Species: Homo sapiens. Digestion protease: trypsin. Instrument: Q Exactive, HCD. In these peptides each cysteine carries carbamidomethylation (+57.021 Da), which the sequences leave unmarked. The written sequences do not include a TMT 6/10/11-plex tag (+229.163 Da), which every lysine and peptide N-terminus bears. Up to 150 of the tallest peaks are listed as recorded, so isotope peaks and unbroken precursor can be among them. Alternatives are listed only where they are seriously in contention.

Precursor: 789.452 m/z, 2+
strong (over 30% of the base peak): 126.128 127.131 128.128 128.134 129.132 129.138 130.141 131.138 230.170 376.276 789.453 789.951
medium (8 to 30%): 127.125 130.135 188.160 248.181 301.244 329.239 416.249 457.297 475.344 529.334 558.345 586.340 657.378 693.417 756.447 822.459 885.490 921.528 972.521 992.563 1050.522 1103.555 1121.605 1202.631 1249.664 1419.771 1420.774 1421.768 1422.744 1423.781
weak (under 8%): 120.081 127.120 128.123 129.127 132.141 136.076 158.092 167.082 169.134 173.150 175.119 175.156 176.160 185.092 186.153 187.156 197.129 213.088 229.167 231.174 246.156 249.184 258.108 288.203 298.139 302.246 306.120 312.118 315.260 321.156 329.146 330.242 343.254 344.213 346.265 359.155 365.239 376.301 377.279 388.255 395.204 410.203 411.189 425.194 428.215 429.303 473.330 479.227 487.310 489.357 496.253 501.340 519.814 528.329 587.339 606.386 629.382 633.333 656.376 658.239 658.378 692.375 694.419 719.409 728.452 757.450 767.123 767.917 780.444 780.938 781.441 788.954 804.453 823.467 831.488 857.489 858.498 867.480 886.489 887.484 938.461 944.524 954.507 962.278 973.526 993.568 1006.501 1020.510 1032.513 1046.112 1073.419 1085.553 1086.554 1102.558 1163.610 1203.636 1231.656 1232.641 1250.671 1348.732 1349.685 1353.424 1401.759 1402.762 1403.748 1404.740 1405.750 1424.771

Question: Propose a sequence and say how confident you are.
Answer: VQEAVESMVK, almost certain, 99%

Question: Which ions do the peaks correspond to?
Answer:
mz,ion
126.128,reporter ion
127.120,reporter ion
127.125,reporter ion
127.131,reporter ion
128.123,reporter ion
128.128,reporter ion
128.134,reporter ion
129.127,reporter ion
129.132,reporter ion
129.138,reporter ion
130.135,reporter ion
130.141,reporter ion
131.138,reporter ion
132.141,reporter ion iso1
230.170,whole tag
231.174,whole tag iso1
258.108,int QE
301.244,a1
302.246,a1 iso1
329.146,int QEA
329.239,b1
330.242,b1 iso1
376.276,y1
377.279,y1 iso1
428.215,int QEAV
429.303,a2
457.297,b2
475.344,y2
558.345,a3
586.340,b3
587.339,b3 iso1
606.386,y3
629.382,a4
657.378,b4
658.378,b4 iso1
693.417,y4
694.419,y4 iso1
728.452,a5
756.447,b5
757.450,b5 iso1
780.444,precursor-18(2+)
780.938,precursor-17(2+)
781.441,precursor-17(2+) iso1
789.453,precursor(2+)
789.951,precursor(2+) iso1
804.453,y5-18
822.459,y5
823.467,y5 iso1
857.489,a6
858.498,a6 iso1
867.480,b6-18
885.490,b6
886.489,b6 iso1
921.528,y6
944.524,a7
954.507,b7-18
972.521,b7
973.526,b7 iso1
992.563,y7
993.568,y7 iso1
1085.553,b8-18
1086.554,b8-18 iso1
1103.555,b8
1121.605,y8
1202.631,b9
1203.636,b9 iso1
1231.656,y9-18
1232.641,y9-17
1249.664,y9
1250.671,y9 iso1
Probably mixed in: WLPSSSPVTGYR (2+, m/z 789.93): y1 175.119, y3 395.204, y4 496.253, b2 529.334, y6 692.375, b6 887.484, y10 1050.522, y11 1163.610, b11 1404.740